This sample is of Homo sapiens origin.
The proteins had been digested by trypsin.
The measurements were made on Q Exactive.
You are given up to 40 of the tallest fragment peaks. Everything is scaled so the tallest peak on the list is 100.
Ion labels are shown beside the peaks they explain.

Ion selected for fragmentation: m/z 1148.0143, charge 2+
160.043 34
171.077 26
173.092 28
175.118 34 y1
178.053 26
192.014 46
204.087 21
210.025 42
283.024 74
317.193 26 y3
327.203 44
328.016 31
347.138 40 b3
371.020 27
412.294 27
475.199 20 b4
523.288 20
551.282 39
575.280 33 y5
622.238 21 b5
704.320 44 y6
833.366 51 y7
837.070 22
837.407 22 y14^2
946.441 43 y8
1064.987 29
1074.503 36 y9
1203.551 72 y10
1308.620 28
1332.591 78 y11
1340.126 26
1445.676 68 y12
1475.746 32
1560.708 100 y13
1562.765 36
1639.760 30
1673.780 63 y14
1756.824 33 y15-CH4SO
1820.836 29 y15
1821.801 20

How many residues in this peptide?
It contains 19 residues.

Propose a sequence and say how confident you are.
M[Oxidation]AQQM[Oxidation]LDLEEQLEEEEAAR
Conf.: almost certain
Close rivals: none close

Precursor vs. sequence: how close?
m/z calculated: 1148.0094. Resulting error: +4.3 ppm.

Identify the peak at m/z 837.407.
The ion at m/z 837.407 is y14^2, corresponding to the last 14 residues (LDLEEQLEEEEAAR), charge 2+.

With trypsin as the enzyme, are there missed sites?
Missed cleavages: none.

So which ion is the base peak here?
That's y13 at m/z 1560.708, in other words the last 13 residues (DLEEQLEEEEAAR), charge 1+.